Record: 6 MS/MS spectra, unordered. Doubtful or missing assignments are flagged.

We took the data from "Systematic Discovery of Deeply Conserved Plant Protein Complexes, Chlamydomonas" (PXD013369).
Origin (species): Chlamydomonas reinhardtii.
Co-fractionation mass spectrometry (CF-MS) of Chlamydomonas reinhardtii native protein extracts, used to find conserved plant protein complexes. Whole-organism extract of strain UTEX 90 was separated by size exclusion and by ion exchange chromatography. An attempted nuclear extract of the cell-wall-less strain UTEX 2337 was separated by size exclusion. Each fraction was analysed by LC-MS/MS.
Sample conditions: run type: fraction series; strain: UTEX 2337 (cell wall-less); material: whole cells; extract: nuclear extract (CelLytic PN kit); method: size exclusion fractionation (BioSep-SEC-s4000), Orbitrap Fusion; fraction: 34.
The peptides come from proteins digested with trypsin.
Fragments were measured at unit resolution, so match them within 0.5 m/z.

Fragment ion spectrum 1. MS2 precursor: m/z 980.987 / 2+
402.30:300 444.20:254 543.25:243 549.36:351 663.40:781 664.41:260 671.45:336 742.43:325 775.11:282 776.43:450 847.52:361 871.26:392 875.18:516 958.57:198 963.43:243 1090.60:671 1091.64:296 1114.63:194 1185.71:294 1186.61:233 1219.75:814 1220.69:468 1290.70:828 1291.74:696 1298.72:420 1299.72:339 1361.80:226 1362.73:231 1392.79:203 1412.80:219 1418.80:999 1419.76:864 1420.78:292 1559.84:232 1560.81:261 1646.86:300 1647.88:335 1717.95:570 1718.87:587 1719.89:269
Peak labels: [(402.30, "y4"), (444.20, "b4"), (543.25, "b5"), (549.36, "y5"), (663.40, "y6"), (664.41, "y6 isotope"), (671.45, "b7"), (742.43, "b8"), (776.43, "y7"), (847.52, "y8"), (875.18, "y17++"), (958.57, "y9-NH3 or a10"), (1090.60, "y10"), (1091.64, "y10 isotope"), (1114.63, "b11"), (1185.71, "b12"), (1186.61, "b12 isotope"), (1219.75, "y11"), (1220.69, "y11 isotope"), (1290.70, "y12"), (1291.74, "y12 isotope"), (1298.72, "b13"), (1299.72, "b13 isotope"), (1361.80, "y13"), (1362.73, "y13 isotope"), (1412.80, "b14"), (1418.80, "y14"), (1419.76, "y14 isotope"), (1559.84, "b15"), (1560.81, "b15 isotope"), (1646.86, "b16"), (1647.88, "b16 isotope"), (1717.95, "b17"), (1718.87, "b17 isotope")]
Assignment: IVC[Carbamidomethyl]AVGAAEDQALNFSAPK
Reliability: confident
Lower-ranked matches: none close
Mods: carbamidomethylation on C3
Explained intensity: 90%
Protein: NAD(P)-binding domain-containing protein (CHLRE_06g269050v5, A0A2K3DN68)

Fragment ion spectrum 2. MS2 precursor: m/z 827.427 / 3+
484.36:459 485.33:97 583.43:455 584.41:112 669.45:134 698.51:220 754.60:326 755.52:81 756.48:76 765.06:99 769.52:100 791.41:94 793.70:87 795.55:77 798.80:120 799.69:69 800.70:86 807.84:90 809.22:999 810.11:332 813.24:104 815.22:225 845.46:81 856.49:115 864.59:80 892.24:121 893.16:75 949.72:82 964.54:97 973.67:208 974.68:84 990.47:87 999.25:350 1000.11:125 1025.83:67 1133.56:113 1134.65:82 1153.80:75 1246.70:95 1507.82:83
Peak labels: [(484.36, "y4"), (485.33, "y4 isotope"), (583.43, "y5"), (584.41, "y5 isotope"), (698.51, "y6"), (754.60, "b14++"), (769.52, "y7"), (791.41, "b8"), (845.46, "y15++"), (856.49, "b16++"), (892.24, "b17++"), (949.72, "b18++"), (973.67, "y9"), (974.68, "y9 isotope"), (999.25, "b19++"), (1025.83, "y19++"), (1133.56, "b11"), (1134.65, "b11 isotope"), (1153.80, "b22++"), (1246.70, "b12"), (1507.82, "b14")]
Assignment: GLPYTSTAQDVLNFFGADVPIVR
Reliability: fairly confident
Lower-ranked matches: none close
Mods: none
Explained intensity: 53%
Protein: RRM domain-containing protein (CHLRE_14g628100v5, A0A2K3CYH8)

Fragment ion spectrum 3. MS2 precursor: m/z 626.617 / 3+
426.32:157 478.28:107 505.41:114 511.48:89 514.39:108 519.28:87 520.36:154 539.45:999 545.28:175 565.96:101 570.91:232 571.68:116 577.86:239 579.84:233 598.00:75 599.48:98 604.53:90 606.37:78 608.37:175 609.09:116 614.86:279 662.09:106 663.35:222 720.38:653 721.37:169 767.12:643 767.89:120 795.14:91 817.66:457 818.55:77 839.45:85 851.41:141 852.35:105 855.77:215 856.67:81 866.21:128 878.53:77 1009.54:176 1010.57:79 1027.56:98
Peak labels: [(426.32, "y8++"), (505.41, "b9-H2O++"), (514.39, "b9++"), (519.28, "y4"), (520.36, "y10++"), (570.91, "b10-H2O++"), (579.84, "b10++"), (599.48, "b11-H2O++"), (606.37, "y5"), (608.37, "b11++"), (663.35, "y6"), (720.38, "y7"), (721.37, "y7 isotope"), (795.14, "y15++"), (839.45, "b7"), (851.41, "y8"), (878.53, "b8-H2O"), (1027.56, "b9")]
Assignment: EC[Carbamidomethyl]VSHLIGMMGGSC[Carbamidomethyl]ALR
Reliability: confident
Lower-ranked matches: none close
Mods: carbamidomethylation on C2 and carbamidomethylation on C14
Explained intensity: 39%
Protein: malate dehydrogenase (NADP(+)) (NADP-mdh, Q9FNS5)

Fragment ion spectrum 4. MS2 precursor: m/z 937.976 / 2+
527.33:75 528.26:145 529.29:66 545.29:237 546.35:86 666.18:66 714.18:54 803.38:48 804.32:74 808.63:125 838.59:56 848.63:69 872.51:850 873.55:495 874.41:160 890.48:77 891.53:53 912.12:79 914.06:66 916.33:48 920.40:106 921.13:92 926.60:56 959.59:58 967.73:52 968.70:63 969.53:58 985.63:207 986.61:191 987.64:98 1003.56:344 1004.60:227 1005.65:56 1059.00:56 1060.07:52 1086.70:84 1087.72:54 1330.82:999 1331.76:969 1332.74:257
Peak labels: [(527.33, "b5-H2O"), (528.26, "b5-NH3"), (529.29, "b5-NH3 isotope"), (545.29, "b5"), (546.35, "b5 isotope"), (872.51, "y8"), (873.55, "y8 isotope"), (890.48, "b8"), (891.53, "b8 isotope"), (968.70, "y9-NH3"), (985.63, "y9"), (1003.56, "b9"), (1004.60, "b9 isotope"), (1086.70, "y10"), (1087.72, "y10 isotope"), (1330.82, "y12"), (1331.76, "y12 isotope")]
Assignment: SLMNVPFTIPSSPDLEK
Reliability: fairly confident
Lower-ranked matches: none close
Mods: none
Explained intensity: 72%
Protein: Phosphoserine aminotransferase (CHLRE_07g331550v5, A8IH03)

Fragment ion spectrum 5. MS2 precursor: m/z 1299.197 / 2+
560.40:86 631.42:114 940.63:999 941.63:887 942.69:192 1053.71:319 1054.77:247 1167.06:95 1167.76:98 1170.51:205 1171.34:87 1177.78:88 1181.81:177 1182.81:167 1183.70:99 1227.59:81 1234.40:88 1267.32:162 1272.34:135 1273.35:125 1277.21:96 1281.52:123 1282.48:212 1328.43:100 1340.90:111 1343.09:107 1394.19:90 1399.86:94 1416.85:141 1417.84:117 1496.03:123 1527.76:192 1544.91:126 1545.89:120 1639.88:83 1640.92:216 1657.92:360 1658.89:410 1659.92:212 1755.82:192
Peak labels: [(560.40, "y5"), (631.42, "y6"), (940.63, "y9"), (1053.71, "y10"), (1054.77, "y10 isotope"), (1181.81, "y11"), (1182.81, "y11 isotope"), (1416.85, "b13"), (1417.84, "b13 isotope"), (1527.76, "b14-NH3"), (1544.91, "b14"), (1545.89, "b14 isotope"), (1639.88, "b15-H2O"), (1640.92, "b15-NH3"), (1657.92, "b15"), (1658.89, "b15 isotope")]
Assignment: TSIEDLDELSSLLQIPLVAGTINR
Reliability: tentative
Lower-ranked matches: none close

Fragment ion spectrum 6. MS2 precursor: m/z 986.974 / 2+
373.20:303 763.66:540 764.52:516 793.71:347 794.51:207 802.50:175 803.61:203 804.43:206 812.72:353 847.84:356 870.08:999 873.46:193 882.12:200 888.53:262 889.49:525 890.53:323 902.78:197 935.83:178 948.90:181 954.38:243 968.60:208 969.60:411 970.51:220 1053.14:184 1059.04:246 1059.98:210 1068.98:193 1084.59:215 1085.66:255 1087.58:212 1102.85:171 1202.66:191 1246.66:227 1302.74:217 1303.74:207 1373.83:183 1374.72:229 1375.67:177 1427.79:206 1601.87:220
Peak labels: [(373.20, "y3"), (802.50, "y7"), (889.49, "y8"), (890.53, "y8 isotope"), (968.60, "b9-NH3"), (1084.59, "b10"), (1087.58, "y10"), (1302.74, "y12"), (1303.74, "y12 isotope"), (1373.83, "y13")]
Assignment: IVNSWATNVVSNAEDPEK
Reliability: fairly confident
Lower-ranked matches: none close
Mods: none
Explained intensity: 24%
Protein: Chloroplast vesicle-inducing protein in plastids 1 (CHLRE_13g583550v5, Q66YD0)